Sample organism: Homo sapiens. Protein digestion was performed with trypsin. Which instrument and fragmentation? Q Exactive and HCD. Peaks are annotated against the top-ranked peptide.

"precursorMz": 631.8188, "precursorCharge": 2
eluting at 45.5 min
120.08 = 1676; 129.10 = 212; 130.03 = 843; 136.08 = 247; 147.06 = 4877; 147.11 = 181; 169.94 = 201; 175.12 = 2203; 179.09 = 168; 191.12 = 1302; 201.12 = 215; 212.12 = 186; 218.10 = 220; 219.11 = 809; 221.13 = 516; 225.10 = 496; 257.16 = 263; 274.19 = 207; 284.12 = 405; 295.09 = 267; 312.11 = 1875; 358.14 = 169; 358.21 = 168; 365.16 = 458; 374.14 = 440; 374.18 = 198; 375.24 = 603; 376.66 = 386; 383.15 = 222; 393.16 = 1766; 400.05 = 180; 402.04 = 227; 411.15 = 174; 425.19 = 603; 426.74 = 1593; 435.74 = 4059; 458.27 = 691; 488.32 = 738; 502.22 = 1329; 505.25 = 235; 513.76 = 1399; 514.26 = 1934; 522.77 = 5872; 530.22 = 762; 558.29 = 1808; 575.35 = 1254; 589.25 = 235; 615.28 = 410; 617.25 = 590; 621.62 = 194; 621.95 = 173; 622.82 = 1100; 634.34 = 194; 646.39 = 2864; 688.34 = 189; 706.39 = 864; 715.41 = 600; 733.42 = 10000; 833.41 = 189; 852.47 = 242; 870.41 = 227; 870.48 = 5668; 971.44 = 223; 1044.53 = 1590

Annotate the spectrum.
175.12 is y1 +R, 274.19 is y2 +V, 375.24 is y3 +T, 488.32 is y4 +L, 575.35 is y5 +S, 646.39 is y6 +A, 733.42 is y7 +S, 870.48 is y8 +H, 435.74 is y8^2, 1044.53 is y9 +C[Propionamide], 522.77 is y9^2, 558.29 is y10^2 +A, 219.11 is b2 +FA, 393.16 is b3 +C[Propionamide], 530.22 is b4 +H, 617.25 is b5 +S, 257.16 is y2-NH3, 358.21 is y3-NH3, 715.41 is y7-H2O, 852.47 is y8-H2O, 426.74 is y8-H2O^2, 513.76 is y9-H2O^2, 514.26 is y9-NH3^2, 971.44 is b9-H2O, 191.12 is a2, 365.16 is a3, 502.22 is a4, 589.25 is a5, 622.82 is parent-H2O^2, 201.12 is SL internal, 225.10 is HS internal, 284.12 is C[Propionamide]H-CO internal, 312.11 is C[Propionamide]H internal, 383.15 is AC[Propionamide]H internal, 120.08 is immonium F

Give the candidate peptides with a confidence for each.
FAC[Propionamide]HSASLTVR
Match probability: 99%

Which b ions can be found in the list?
b2, b3, b4 and b5.

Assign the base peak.
Peak m/z 733.42 -> y7: the last 7 residues (SASLTVR), charge 1+.

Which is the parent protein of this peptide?
Non-POU domain-containing octamer-binding protein (NONO, Q15233), residues 143 to 153.